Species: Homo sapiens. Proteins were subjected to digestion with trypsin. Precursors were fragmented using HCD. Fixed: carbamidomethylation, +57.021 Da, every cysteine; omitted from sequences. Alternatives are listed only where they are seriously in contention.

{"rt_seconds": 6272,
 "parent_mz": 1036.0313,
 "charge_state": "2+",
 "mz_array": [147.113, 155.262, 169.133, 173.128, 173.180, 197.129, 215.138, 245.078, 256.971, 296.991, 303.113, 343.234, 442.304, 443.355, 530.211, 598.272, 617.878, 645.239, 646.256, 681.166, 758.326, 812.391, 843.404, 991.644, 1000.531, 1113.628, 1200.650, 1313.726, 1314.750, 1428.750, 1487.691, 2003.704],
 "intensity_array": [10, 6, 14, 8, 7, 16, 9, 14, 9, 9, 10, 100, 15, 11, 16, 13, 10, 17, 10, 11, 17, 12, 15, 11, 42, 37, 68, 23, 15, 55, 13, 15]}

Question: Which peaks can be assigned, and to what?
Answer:
147.113 y1
169.133 int(VP-CO)
197.129 int(VP)
245.078 int(N(deam)E)
343.234 y3
442.304 y4
530.211 b5
758.326 b7
1000.531 y9
1113.628 y10
1200.650 y11
1313.726 y12
1428.750 y13

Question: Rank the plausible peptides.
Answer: LDGN(deam)ELDLSLSDLNEVPVK
Certainty: 0.99

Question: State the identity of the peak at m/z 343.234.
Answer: The peak at m/z 343.234 belongs to y3, i.e. the last 3 residues (PVK), charge 1+.

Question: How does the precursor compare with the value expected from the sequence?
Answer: Taking 1036.0257 as the calculated m/z, the error equals +5.4 ppm.

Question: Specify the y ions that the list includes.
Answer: y1, y3, y4, y9, y10, y11, y12 and y13.

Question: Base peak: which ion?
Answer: The peak at m/z 343.234 is assigned to y3, which represents the last 3 residues (PVK), charge 1+.